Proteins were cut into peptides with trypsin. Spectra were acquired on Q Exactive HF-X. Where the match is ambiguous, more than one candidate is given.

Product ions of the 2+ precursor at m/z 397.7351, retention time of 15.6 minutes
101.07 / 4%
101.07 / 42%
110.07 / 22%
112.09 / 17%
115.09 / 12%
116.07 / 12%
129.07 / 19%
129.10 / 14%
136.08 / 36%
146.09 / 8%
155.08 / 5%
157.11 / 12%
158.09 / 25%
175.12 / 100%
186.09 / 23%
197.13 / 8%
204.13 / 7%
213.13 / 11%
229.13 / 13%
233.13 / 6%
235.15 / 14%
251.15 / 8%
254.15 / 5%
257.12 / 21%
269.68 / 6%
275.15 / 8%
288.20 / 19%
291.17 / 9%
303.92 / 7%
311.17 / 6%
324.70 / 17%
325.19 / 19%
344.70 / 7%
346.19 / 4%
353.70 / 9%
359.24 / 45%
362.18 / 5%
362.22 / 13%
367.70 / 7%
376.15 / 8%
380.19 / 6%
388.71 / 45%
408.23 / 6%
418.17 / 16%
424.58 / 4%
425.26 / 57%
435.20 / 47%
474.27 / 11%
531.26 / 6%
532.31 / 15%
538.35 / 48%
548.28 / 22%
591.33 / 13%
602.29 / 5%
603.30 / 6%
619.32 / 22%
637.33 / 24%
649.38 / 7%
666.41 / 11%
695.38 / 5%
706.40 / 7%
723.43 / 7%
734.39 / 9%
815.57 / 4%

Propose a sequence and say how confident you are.
AGQIHIR
Confidence: 0.99

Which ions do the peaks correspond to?
y1 (175.12); y2 (288.20); y3 (425.26); y4 (538.35); y4++ (269.68); y5 (666.41); y6 (723.43); y6++ (362.22); b2 (129.07); b3 (257.12); y1-H2O (157.11); y1-NH3 (158.09); y3-NH3 (408.23); y5-NH3 (649.38); y5-NH3++ (325.19); y6-NH3 (706.40); y6-NH3++ (353.70); a2 (101.07); a3 (229.13); int(GQ) (186.09); int(IH) (251.15); immonium H (110.07); immonium R-NH3 (112.09)